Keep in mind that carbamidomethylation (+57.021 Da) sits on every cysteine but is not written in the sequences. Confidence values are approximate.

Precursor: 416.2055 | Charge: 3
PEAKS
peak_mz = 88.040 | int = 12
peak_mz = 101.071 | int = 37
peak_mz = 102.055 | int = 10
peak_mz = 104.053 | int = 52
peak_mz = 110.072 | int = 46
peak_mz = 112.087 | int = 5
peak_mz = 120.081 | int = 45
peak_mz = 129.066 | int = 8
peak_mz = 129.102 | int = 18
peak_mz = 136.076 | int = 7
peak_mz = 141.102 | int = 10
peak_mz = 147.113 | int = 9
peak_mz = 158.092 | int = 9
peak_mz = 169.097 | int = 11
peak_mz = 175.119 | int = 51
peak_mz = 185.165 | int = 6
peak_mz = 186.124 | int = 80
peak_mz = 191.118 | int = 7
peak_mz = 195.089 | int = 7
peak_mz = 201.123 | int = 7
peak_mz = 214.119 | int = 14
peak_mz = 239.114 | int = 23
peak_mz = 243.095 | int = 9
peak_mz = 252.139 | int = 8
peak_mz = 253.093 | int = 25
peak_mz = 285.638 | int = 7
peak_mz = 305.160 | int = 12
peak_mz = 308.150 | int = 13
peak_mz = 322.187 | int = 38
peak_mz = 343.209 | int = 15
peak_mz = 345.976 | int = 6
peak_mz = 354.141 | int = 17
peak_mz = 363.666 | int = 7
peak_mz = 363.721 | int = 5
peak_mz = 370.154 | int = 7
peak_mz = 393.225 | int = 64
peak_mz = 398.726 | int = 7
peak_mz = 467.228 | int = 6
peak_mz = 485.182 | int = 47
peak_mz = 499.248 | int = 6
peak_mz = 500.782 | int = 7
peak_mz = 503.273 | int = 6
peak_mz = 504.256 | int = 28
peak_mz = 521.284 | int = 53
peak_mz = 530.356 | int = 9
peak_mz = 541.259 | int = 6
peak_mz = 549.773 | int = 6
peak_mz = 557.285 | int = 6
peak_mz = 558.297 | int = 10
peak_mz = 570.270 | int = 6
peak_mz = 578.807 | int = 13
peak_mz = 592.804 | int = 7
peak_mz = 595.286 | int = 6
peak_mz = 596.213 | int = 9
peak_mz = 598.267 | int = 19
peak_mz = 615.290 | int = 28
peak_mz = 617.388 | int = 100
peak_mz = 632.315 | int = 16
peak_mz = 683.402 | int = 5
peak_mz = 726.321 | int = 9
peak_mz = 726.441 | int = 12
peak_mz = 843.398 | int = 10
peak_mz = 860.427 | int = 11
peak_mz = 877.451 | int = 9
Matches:
1. MTHDLQQAFR, probability 99%
Modifications: none; Elemental formula: C53H83N17O16S; Monoisotopic mass: 1245.5924 Da; Measured neutral mass: 1245.595 Da
Peak labels: 175.119: y1, 322.187: y2, 393.225: y3, 521.284: y4, 877.451: y7, 370.154: b3, 485.182: b4, 243.095: b4++, 598.267: b5, 726.321: b6, 363.666: b6++, 158.092: y1-NH3, 305.160: y2-NH3, 503.273: y4-H2O, 504.256: y4-NH3, 632.315: y5-NH3, 860.427: y7-NH3, 499.248: y8-NH3++, 549.773: y9-NH3++, 570.270: a5, 239.114: int TH, 253.093: int HD, 354.141: int THD, 467.228: int THDL, 88.040: imm(D), 101.071: imm(Q), 104.053: imm(M), 110.072: imm(H), 112.087: imm(R-NH3), 120.081: imm(F)

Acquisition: This sample is of Drosophila melanogaster origin. Recorded for this sample: material: third instar larvae; genotype: mef2-Gal4 > UAS-Nep4A::roGFP (muscle overexpression of GFP-tagged Nep4); treatment: bait: Nep4A::roGFP; extract: anti-GFP pull-down, on-bead tryptic digest. The peptides result from digestion with trypsin. The instrument in this experiment was Q Exactive.